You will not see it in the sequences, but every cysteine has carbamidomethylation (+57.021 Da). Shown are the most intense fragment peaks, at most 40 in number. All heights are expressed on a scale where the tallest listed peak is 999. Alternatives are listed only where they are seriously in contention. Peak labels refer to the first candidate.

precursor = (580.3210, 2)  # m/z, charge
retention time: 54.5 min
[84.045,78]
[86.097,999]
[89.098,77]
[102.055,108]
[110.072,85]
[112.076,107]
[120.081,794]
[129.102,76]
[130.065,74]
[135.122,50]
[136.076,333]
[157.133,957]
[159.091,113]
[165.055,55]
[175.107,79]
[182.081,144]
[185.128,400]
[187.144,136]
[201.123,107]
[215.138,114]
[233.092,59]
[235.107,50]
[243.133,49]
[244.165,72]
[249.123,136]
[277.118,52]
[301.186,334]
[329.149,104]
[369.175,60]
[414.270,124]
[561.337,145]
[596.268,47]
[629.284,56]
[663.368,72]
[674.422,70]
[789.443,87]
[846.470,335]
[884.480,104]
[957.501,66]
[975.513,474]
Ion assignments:
244.165 → y(2)+
301.186 → y(3)+
414.270 → y(4)+
561.337 → y(5)+
674.422 → y(6)+
789.443 → y(7)+
846.470 → y(8)+
975.513 → y(9)+
185.128 → b(2)+
129.102 → y(1)-H2O+
957.501 → y(9)-H2O+
157.133 → a(2)+
215.138 → internal LE-CO
243.133 → internal LE
84.045 → immonium E-H2O
86.097 → immonium L/I
102.055 → immonium E
120.081 → immonium F
Rank 1: ALEGDIFIGPK
Conf.: 70%
Next best: ALEGDLFIGPK, probability 25%
Measured neutral mass: 1158.627 Da

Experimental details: The sample analysed here came from Homo sapiens. Sample details: run type: fraction series; material: primary fibroblasts, quiescent; genotype: mixed 1:1: Atg5 knockout and wild type with vector; method: SILAC 13C6 Arg/Lys heavy (wild type) vs light (Atg5-/-), high-pH fractionation, Q Exactive; silac mix: heavy wild type plus vector, light Atg5-/-; fraction: fraction 3. MS2 fragmentation method: HCD.